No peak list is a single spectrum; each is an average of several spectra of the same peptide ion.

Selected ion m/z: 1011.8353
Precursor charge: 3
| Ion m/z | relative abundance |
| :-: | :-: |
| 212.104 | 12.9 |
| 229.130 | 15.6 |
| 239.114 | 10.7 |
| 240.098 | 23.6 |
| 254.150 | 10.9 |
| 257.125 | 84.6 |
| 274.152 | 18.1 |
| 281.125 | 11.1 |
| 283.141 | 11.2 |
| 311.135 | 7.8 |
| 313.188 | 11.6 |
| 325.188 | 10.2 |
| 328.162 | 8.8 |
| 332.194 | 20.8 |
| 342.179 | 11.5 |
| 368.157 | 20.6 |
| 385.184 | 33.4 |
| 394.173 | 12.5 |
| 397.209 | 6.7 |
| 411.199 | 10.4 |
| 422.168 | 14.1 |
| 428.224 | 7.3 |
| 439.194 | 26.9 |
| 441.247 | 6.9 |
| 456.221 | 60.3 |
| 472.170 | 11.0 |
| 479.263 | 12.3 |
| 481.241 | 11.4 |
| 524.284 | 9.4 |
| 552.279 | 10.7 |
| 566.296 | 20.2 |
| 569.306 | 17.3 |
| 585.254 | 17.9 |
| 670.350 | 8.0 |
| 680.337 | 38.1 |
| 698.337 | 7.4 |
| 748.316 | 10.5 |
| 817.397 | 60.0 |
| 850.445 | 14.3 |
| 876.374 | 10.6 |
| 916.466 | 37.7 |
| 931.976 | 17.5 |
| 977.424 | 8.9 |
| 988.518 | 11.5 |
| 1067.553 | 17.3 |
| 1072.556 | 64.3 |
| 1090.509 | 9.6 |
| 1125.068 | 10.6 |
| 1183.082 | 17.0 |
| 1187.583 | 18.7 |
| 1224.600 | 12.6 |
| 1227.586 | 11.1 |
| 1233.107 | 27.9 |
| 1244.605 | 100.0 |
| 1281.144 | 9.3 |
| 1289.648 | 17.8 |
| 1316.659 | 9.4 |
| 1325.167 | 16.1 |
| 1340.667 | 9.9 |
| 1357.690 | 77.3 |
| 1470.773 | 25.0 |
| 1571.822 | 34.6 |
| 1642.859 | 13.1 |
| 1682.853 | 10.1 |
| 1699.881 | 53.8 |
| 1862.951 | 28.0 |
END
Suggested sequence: NAAQALTDDGTLYGATILGDGVVHNSFGQK
Chance of being right: 0.99
Alternatives: nothing close
Modified residues: none
Chemical formula: C131H205N37O46
Monoisotopic mass: 3032.4839 Da
Explained intensity: 81%
Source protein: Putative uncharacterized protein YbcY (ybcY, P77460)
Residues: 116-145
Organism: Escherichia coli
Order taken from the database: N1-A3, G10-T11, G21-V22, G28-K30
Interpreted peaks: 229.130: a3+, 239.114: b3-H2O+, 240.098: b3-NH3+, 257.125: b3+, 313.188: internal QAL, 332.194: y3+, 342.179: internal AAQA, 368.157: b4-NH3+, 385.184: b4+, 428.224: a5+, 439.194: b5-NH3+, 456.221: b5+, 479.263: y4+, 552.279: b6-NH3+, 566.296: y5+, 569.306: b6+, 670.350: b7+, 680.337: y6+, 817.397: y7+, 850.445: y17++, 916.466: y8+, 931.976: y18++, 988.518: y19++, 1067.553: y21++, 1072.556: y10+, 1125.068: y22++, 1187.583: y11+, 1224.600: y24-NH3++, 1227.586: y12-NH3+, 1233.107: y24++, 1244.605: y12+, 1281.144: y25-NH3++, 1289.648: y25++, 1325.167: y26++, 1340.667: y13-NH3+, 1357.690: y13+, 1470.773: y14+, 1571.822: y15+, 1642.859: y16+, 1682.853: y17-NH3+, 1699.881: y17+, 1862.951: y18+

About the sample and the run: The sample originates from Escherichia coli. Fragmentation was done with HCD.